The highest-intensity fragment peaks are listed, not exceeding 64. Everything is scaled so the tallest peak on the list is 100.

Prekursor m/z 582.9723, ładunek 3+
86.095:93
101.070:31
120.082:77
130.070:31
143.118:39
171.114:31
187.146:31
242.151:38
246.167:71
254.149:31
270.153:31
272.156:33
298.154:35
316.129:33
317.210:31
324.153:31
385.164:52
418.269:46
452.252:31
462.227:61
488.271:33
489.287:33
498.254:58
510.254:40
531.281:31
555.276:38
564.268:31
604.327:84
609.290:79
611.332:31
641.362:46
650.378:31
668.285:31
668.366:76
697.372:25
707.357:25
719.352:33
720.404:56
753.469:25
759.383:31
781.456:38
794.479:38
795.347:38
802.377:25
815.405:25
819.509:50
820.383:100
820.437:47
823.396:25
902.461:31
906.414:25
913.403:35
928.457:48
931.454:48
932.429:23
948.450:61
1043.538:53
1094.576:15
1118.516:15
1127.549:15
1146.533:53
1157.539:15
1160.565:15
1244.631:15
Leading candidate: GLTVDSILQTDDATLGK - 90%
Chemical formula: C74H127N19O29; Calculated monoisotopic mass: 1745.9047 Da; Explained intensity: 33%; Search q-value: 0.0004; Observed mass: 1745.895 Da; Order not fixed by the main ion series: G1-L2, V4-I7, Q9-T10, D12-A13, L15-K17
Marked peaks:
86.095:93 imm. L/I
101.070:31 imm. Q
120.082:77 none
130.070:31 none
143.118:39 a2
171.114:31 b2
187.146:31 none
242.151:38 none
246.167:71 none
254.149:31 b3-18
270.153:31 none
272.156:33 b3
298.154:35 none
316.129:33 none
317.210:31 y3
324.153:31 none
385.164:52 none
418.269:46 y4
452.252:31 none
462.227:61 none
488.271:33 none
489.287:33 none
498.254:58 none
510.254:40 none
531.281:31 y10^2
555.276:38 b6-18
564.268:31 none
604.327:84 y6
609.290:79 none
611.332:31 none
641.362:46 none
650.378:31 none
668.285:31 none
668.366:76 b7-18
697.372:25 none
707.357:25 none
719.352:33 y7
720.404:56 none
753.469:25 none
759.383:31 none
781.456:38 b8-18
794.479:38 none
795.347:38 none
802.377:25 y8-18
815.405:25 none
819.509:50 none
820.383:100 none
820.437:47 none
823.396:25 none
902.461:31 none
906.414:25 none
913.403:35 none
928.457:48 none
931.454:48 y9-17
932.429:23 none
948.450:61 y9
1043.538:53 y10-18
1094.576:15 none
1118.516:15 none
1127.549:15 none
1146.533:53 none
1157.539:15 none
1160.565:15 none
1244.631:15 y12-17

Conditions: The sample originates from Homo sapiens. The sample: strain: induced pluripotent stem cell line 606A1, passage 46; material: cell lysate. Peptides were produced with trypsin as the protease. Acquisition instrument: TripleTOF 5600.